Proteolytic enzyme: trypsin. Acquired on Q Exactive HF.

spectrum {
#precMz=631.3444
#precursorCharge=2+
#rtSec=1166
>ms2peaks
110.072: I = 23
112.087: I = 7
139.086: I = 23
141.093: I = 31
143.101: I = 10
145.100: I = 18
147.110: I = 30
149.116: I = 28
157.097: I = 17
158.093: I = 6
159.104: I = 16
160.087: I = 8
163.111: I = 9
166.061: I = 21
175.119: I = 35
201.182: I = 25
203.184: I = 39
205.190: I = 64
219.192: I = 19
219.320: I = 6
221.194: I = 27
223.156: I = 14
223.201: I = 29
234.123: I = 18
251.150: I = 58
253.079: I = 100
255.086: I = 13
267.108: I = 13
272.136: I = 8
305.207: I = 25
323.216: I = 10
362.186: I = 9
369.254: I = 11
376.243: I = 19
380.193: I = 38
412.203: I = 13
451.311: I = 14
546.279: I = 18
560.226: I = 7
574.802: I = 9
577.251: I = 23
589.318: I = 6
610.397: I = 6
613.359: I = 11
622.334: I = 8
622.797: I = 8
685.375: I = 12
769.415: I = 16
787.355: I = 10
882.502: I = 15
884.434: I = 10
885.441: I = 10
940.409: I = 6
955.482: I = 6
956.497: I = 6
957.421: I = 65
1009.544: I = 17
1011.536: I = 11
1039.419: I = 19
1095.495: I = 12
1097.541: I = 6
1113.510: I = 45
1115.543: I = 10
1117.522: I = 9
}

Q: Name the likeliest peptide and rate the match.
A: LHELGC(+57.02)TK(+304.21), very high, 99%

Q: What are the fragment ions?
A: {"251.150": "b2", "380.193": "b3", "110.072": "imm H", "769.415": "y4", "882.502": "y5", "223.156": "a2", "451.311": "y1", "1011.536": "y6", "574.802": "y7(2+)", "362.186": "b3-H2O", "622.334": "precursor-H2O(2+)"}

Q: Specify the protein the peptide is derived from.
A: Deoxyribonuclease I (B8YN15), residues 102 to 109 (shared; other genes: 1).